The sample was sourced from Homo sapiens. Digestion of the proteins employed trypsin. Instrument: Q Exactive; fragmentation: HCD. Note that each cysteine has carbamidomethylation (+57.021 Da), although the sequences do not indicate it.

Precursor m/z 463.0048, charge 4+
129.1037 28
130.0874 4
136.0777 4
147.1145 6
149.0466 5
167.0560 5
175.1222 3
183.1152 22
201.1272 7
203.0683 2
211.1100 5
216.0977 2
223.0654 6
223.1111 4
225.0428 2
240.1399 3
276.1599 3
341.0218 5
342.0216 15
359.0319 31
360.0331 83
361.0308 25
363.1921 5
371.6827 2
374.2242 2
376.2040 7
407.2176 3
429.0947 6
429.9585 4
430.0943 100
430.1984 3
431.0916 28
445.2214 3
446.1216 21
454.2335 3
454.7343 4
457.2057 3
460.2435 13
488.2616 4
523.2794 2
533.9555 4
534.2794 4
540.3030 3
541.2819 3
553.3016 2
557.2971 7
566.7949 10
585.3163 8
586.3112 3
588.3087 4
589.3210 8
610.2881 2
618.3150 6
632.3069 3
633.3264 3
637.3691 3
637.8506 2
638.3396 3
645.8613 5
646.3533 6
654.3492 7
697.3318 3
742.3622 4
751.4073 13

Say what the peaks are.
147.11 y1+
276.16 y2+
363.19 y3+
460.24 y4+
557.30 y5+
654.35 y6+
751.41 y7+
376.20 y7++
645.86 y12++
129.10 y1-H2O+
130.09 y1-NH3+
211.11 b2-H2O+
541.28 b10-NH3++
589.32 b11-H2O++
637.85 b12-H2O++
638.34 b12-NH3++
201.13 a2+

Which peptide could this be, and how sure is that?
  EVDSKPVSQKPPPPSEK | 99%